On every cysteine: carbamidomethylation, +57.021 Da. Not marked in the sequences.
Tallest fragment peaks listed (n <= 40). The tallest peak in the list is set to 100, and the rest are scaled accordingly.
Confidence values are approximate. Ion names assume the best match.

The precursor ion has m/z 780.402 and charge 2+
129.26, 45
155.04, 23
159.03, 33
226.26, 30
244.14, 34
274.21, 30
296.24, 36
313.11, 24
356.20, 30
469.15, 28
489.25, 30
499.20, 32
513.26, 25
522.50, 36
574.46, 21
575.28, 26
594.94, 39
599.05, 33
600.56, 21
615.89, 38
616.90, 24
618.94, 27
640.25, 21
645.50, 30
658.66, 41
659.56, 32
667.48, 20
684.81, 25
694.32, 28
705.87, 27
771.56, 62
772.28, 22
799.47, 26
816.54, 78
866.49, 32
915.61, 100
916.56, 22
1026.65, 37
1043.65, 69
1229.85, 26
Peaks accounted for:
mz,ion
574.46,y4
816.54,y6 +NQ
915.61,y7 +V
1043.65,y8 +Q
522.50,y8^2+
1229.85,y9 +W
244.14,b3 +AGD
645.50,b6 +SWQ
799.47,y6-NH3
1026.65,y8-NH3
313.11,b4-H2O
499.20,b5-H2O
489.25,a5
129.26,b2 or y1-H2O
771.56,precursor-H2O^2+
772.28,precursor-NH3^2+
159.03,imm(W)
916.56,y7 13C
Sequence: AGDSWQVNQWLKK (99%)
Modified residues: none | Chemical formula: C71H106N20O20 | Theoretical neutral mass: 1558.7892 Da | Bond coverage: 6 of 12 | Source protein: 2,3,4,5-tetrahydropyridine-2,6-dicarboxylate N-succinyltransferase (dapD, A9W317) | Position in protein: 50-62 | Species: Methylorubrum extorquens | Observed mass: 1558.789 Da | Residues whose order the peaks leave open: A1-D3, N8-Q9, W10-K13

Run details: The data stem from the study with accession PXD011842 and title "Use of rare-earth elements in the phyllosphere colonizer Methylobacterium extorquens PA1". The sample material stems from Methylorubrum extorquens PA1. Sample conditions: strain: PA1; material: bacterial cells. Digestion of the proteins employed trypsin. Instrument: Orbitrap Fusion; fragmentation: HCD. The fragment scans are low resolution (about ±0.5 m/z).